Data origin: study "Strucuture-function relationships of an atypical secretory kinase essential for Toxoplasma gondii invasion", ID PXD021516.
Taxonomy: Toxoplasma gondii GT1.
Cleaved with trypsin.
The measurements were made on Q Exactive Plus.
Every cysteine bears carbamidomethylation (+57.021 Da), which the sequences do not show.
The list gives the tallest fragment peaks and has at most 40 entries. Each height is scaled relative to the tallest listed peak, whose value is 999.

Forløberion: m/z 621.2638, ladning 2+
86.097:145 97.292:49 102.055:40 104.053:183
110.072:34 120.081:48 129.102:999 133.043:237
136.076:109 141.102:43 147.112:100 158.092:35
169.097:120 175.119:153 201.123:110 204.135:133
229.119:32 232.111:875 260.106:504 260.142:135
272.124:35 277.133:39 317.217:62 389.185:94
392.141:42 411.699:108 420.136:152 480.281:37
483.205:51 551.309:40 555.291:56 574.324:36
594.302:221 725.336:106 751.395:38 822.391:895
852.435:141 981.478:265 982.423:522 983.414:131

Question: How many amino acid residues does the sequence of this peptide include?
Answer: A total of 10 residues.

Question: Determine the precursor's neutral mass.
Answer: 1240.513 Da, the result of (m/z minus 1.00728) times 2.

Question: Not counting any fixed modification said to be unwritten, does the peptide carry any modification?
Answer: Negative.

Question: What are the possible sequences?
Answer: CVCPMGYQAR
Match probability: 0.99
Alternative assignments: -

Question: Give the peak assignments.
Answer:
104.053 → imm. M
133.043 → a1
136.076 → imm. Y
158.092 → y1-NH3
175.119 → y1
232.111 → a2
260.106 → b2
392.141 → a3
411.699 → y7++
420.136 → b3
483.205 → y8-NH3++
594.302 → y5
725.336 → y6
822.391 → y7
982.423 → y8